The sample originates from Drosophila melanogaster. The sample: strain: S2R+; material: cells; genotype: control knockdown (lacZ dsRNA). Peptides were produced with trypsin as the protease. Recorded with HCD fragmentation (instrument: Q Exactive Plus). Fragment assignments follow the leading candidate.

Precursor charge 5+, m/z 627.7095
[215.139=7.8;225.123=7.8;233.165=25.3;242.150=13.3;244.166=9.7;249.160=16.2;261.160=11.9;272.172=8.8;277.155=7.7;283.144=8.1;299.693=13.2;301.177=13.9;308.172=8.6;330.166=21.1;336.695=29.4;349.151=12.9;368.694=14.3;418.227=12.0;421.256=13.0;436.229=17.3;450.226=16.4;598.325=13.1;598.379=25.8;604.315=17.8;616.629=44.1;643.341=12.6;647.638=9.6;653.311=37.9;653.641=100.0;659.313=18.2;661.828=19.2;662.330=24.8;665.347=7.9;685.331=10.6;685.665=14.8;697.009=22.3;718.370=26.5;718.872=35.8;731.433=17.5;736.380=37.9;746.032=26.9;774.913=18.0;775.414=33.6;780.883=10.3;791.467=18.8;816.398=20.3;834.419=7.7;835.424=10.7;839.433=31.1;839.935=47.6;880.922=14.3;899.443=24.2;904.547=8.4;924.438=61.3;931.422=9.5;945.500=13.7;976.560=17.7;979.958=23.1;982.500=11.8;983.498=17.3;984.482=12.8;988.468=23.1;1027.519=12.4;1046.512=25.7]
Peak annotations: 272.17 [y2] | 945.50 [y8] | 598.33 [y10^2] | 780.88 [y12^2] | 816.40 [y13^2] | 880.92 [y14^2] | 924.44 [y15^2] | 616.63 [y15^3] | 988.47 [y16^2] | 659.31 [y16^3] | 697.01 [y17^3] | 746.03 [y18^3] | 308.17 [b3] | 421.26 [b4] | 665.35 [b6] | 736.38 [b7] | 368.69 [b7^2] | 899.44 [b8] | 450.23 [b8^2] | 1046.51 [b9] | 979.96 [y16-NH3^2] | 718.37 [b7-H2O]
Leading candidate: GLHLPM(ox)AYFLQSEAC(nem)HHLEESSKLPR
P(correct): 99%
PTMs: oxidation on M6 and N-ethylmaleimide on C15; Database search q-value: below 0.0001; Protein: E3 SUMO-protein ligase RanBP2 (Nup358, A0A0B4K7J2); Order not fixed by the main ion series: G1-H3, P5-M6, C15-H16, H17-L18, E19-L24, P25-R26